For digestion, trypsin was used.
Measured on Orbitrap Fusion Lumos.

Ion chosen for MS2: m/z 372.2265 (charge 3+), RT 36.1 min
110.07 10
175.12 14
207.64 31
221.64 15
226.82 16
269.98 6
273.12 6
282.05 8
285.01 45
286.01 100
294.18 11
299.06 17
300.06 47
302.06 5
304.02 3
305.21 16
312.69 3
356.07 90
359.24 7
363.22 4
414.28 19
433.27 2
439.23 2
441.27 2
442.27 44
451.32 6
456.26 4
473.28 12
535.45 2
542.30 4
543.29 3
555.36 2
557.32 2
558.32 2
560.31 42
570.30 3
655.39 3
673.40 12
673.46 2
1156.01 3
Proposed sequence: (tmtpro)-HLSNALR
P(correct): 80%
Runners-up: (tmtpro)-HISNAIR - 15%
Mass alone cannot separate the I and L versions.
Precursor neutral mass: 1113.658 Da
Peaks accounted for, taking the likeliest candidate:
m/z 110.07: immonium H
m/z 175.12: y1
m/z 221.64: b1++
m/z 273.12: int(SNA)
m/z 305.21: whole tag
m/z 312.69: b3-H2O++
m/z 359.24: y3
m/z 414.28: a1
m/z 442.27: b1
m/z 456.26: y4-NH3
m/z 473.28: y4
m/z 542.30: y5-H2O
m/z 543.29: y5-NH3
m/z 555.36: b2
m/z 560.31: y5
m/z 655.39: y6-H2O
m/z 673.40: y6